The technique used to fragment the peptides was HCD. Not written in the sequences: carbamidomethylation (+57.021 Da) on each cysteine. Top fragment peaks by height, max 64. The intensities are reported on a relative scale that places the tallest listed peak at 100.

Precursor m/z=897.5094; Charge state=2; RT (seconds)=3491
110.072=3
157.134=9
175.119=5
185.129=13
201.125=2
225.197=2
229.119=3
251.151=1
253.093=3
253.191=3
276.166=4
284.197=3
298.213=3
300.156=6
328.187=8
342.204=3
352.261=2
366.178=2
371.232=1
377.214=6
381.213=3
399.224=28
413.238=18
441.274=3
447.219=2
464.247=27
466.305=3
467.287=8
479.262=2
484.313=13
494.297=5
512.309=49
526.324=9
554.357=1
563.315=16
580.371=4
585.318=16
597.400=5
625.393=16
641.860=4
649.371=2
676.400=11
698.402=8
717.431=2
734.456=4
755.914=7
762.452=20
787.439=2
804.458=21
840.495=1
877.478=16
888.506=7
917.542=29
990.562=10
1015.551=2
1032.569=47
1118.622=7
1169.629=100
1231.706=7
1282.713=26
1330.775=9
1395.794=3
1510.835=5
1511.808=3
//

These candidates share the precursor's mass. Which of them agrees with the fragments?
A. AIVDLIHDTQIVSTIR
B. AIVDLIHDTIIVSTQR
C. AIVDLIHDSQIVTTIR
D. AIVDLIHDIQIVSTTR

The answer is D, AIVDLIHDIQIVSTTR. How many b and y ions does each candidate match? 18 for A, 18 for B, 18 for C and 28 for D.

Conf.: 99%
Marked peaks: {"175.119": "y(1)", "276.166": "y(2)", "377.214": "y(3)", "464.247": "y(4)", "563.315": "y(5)", "676.400": "y(6)", "804.458": "y(7)", "917.542": "y(8)", "1032.569": "y(9)", "1169.629": "y(10)", "585.318": "y(10)²⁺", "1282.713": "y(11)", "641.860": "y(11)²⁺", "1395.794": "y(12)", "698.402": "y(12)²⁺", "1510.835": "y(13)", "755.914": "y(13)²⁺", "185.129": "b(2)", "284.197": "b(3)", "399.224": "b(4)", "512.309": "b(5)", "625.393": "b(6)", "762.452": "b(7)", "877.478": "b(8)", "990.562": "b(9)", "1118.622": "b(10)", "1231.706": "b(11)", "1330.775": "b(12)", "447.219": "y(4)-NH3", "787.439": "y(7)-NH3", "1015.551": "y(9)-NH3", "381.213": "b(4)-H2O", "494.297": "b(5)-H2O", "157.134": "a(2)", "371.232": "a(4)", "484.313": "a(5)", "597.400": "a(6)", "734.456": "a(7)", "888.506": "precursor-H2O²⁺", "201.125": "int(DL-CO)", "229.119": "int(DL)", "251.151": "int(IH)", "253.093": "int(HD)", "328.187": "int(IVD)", "342.204": "int(DLI)", "366.178": "int(IHD)", "441.274": "int(IVDL)", "479.262": "int(DLIH)", "110.072": "immonium H"}